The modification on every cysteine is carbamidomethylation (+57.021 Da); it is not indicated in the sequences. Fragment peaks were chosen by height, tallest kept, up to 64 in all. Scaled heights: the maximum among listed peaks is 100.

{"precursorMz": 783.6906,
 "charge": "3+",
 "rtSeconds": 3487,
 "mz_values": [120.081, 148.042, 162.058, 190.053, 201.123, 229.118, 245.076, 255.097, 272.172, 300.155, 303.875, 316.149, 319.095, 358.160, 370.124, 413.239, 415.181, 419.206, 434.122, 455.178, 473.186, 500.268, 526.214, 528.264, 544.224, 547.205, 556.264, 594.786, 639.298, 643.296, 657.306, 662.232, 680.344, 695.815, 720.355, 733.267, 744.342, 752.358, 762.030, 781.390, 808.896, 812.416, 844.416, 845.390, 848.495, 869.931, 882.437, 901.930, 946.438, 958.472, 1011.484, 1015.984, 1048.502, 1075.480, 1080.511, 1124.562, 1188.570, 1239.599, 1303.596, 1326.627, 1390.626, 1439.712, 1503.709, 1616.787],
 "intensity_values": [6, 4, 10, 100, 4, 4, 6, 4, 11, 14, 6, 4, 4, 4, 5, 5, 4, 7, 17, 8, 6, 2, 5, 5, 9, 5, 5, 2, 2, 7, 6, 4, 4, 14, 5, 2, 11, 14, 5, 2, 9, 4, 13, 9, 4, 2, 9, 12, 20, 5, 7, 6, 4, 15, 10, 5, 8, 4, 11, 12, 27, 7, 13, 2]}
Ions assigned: y2 at 272.172, y3 at 419.206, y4 at 556.264, y5 at 643.296, y6 at 744.342, y7 at 845.390, y8 at 946.438, y9 at 1075.480, y10 at 1188.570, y10(2+) at 594.786, y11 at 1303.596, y12 at 1390.626, y12(2+) at 695.815, y13 at 1503.709, y13(2+) at 752.358, y14 at 1616.787, y14(2+) at 808.896, y15(2+) at 844.416, y16(2+) at 901.930, y17(2+) at 958.472, y18(2+) at 1015.984, y19(2+) at 1080.511, b1 at 190.053, b2 at 319.095, b3 at 434.122, b4 at 547.205, b5 at 662.232, b6 at 733.267, y6-64 at 680.344, y7-64 at 781.390, y8-64 at 882.437, y9-64 at 1011.484, y10-64 at 1124.562, y11-64 at 1239.599, y12-64 at 1326.627, y13-64 at 1439.712, y13-64(2+) at 720.355, y15-64(2+) at 812.416, y16-64(2+) at 869.931, y19-64(2+) at 1048.502, b2-64 at 255.097, b3-64 at 370.124, a1 at 162.058, internal-LS at 201.123, internal-DL at 229.118, internal-ED at 245.076, internal-LDA at 300.155, internal-LSD at 316.149, internal-EDL at 358.160, internal-LDAL at 413.239, internal-DLDA at 415.181, internal-EDLD at 473.186
Rank 1: [Acetyl]-M[Oxidation]EDLDALLSDLETTTSHM[Oxidation]PR (prob. 99%)
Formula: C96H157N25O39S2 | Precursor error: -0.5 ppm | Intensity explained: 89% | Cleavages seen: 18 of 19 | Precursor neutral mass: 2348.050 Da | Stretches of unproven order: P19-R20

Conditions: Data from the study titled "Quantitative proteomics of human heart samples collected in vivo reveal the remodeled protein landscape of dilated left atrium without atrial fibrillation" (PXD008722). The sample analysed here came from Homo sapiens. Recorded for this sample: material: right atrium biopsy; clinical group: mitral valve regurgitation; fraction: 1. Protease used: trypsin. Measured on Q Exactive (HCD).